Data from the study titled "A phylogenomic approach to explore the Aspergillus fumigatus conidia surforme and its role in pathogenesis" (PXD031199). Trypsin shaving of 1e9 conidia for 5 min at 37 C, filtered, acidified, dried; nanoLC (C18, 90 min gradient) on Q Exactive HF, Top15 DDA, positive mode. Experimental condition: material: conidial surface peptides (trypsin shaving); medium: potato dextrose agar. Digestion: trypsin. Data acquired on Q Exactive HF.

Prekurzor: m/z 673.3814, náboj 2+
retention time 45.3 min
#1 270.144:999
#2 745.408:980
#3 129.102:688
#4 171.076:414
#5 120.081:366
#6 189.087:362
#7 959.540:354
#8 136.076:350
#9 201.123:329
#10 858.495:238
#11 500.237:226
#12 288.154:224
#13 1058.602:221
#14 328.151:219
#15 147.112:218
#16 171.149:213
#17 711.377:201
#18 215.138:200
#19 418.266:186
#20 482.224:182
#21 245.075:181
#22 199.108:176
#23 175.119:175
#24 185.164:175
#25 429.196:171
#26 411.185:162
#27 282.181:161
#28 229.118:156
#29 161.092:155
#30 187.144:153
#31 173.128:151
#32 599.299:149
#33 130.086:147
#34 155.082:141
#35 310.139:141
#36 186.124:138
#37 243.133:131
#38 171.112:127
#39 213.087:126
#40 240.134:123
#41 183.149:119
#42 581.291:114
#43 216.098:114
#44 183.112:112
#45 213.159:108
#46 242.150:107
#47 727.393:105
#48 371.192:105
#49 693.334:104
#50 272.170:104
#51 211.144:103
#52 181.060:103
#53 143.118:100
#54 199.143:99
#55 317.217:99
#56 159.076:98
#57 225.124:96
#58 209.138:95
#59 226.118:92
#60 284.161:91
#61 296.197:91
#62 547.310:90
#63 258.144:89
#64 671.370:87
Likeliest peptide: STVVTLPTETAVK [99%]
Modified residues: none
Calculated monoisotopic mass: 1344.7500 Da
Share of listed intensity explained: 51%
Bond coverage: 9 of 12
Source protein: DUF1996 domain-containing protein (AFUA_5G02950, Q4WEG7)
Location: 460-472
Termini: one end was not made by the enzyme
Order not shown by the fragments: S1-T2, P7-T8, A11-V12
Marked peaks:
#1 270.144:999 "b_3-18"
#2 745.408:980 "y_7"
#3 129.102:688 "y_1-18"
#4 171.076:414 "b_2-18"
#5 120.081:366 "none"
#6 189.087:362 "b_2"
#7 959.540:354 "y_9"
#8 136.076:350 "none"
#9 201.123:329 "none"
#10 858.495:238 "y_8"
#11 500.237:226 "internal PTETA"
#12 288.154:224 "b_3"
#13 1058.602:221 "y_10"
#14 328.151:219 "internal PTE"
#15 147.112:218 "y_1"
#16 171.149:213 "none"
#17 711.377:201 "none"
#18 215.138:200 "none"
#19 418.266:186 "y_4"
#20 482.224:182 "none"
#21 245.075:181 "none"
#22 199.108:176 "none"
#23 175.119:175 "none"
#24 185.164:175 "none"
#25 429.196:171 "internal PTET"
#26 411.185:162 "none"
#27 282.181:161 "none"
#28 229.118:156 "none"
#29 161.092:155 "a_2"
#30 187.144:153 "none"
#31 173.128:151 "none"
#32 599.299:149 "internal PTETAV"
#33 130.086:147 "y_1-17"
#34 155.082:141 "none"
#35 310.139:141 "internal PTE-18"
#36 186.124:138 "none"
#37 243.133:131 "none"
#38 171.112:127 "none"
#39 213.087:126 "none"
#40 240.134:123 "none"
#41 183.149:119 "none"
#42 581.291:114 "none"
#43 216.098:114 "none"
#44 183.112:112 "none"
#45 213.159:108 "none"
#46 242.150:107 "none"
#47 727.393:105 "y_7-18"
#48 371.192:105 "none"
#49 693.334:104 "none"
#50 272.170:104 "none"
#51 211.144:103 "none"
#52 181.060:103 "none"
#53 143.118:100 "none"
#54 199.143:99 "none"
#55 317.217:99 "y_3"
#56 159.076:98 "none"
#57 225.124:96 "none"
#58 209.138:95 "none"
#59 226.118:92 "none"
#60 284.161:91 "none"
#61 296.197:91 "none"
#62 547.310:90 "y_5"
#63 258.144:89 "none"
#64 671.370:87 "none"